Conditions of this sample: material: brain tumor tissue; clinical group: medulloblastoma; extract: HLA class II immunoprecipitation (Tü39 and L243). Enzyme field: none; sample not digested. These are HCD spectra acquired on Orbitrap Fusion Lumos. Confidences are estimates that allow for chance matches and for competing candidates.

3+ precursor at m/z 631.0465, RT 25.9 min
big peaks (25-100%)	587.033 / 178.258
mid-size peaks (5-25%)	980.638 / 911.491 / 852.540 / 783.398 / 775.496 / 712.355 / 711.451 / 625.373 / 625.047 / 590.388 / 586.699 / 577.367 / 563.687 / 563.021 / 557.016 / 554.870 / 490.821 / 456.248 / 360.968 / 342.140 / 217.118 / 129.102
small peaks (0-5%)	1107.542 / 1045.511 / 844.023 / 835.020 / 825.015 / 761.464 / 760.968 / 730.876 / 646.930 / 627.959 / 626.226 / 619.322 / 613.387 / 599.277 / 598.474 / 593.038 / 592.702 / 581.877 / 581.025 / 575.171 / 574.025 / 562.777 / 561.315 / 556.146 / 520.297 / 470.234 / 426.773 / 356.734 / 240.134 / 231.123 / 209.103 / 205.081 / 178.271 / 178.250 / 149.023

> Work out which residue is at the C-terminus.
D, that is, aspartate.

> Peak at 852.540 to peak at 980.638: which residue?
The residue matching the gap of 128.098 is lysine (K), residue mass 128.095.

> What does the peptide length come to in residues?
Peptide length = 17 residues.

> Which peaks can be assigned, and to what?
205.08 → y2 +AD
342.14 → y3 +H
470.23 → y4 +K
599.28 → y5 +E
712.36 → y6 +L
783.40 → y7 +A
911.49 → y8 +K
456.25 → y8++
520.30 → y9++ +K
760.97 → y13++
825.02 → y14++ +K
852.54 → b8
426.77 → b8++
980.64 → b9 +K
490.82 → b9++
554.87 → b10++ +K
590.39 → b11++ +A
646.93 → b12++ +L
711.45 → b13++ +E
775.50 → b14++ +K
844.02 → b15++ +H
581.88 → b11-NH3++
835.02 → b15-H2O++
625.05 → precursor-H2O+++
625.37 → precursor-NH3+++
761.46 → y13++ iso1

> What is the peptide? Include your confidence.
1. GGQKVRLLKKALEKHAD	very high, 99%

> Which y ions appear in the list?
y2, y3, y4, y5, y6, y7, y8, y9, y13 and y14.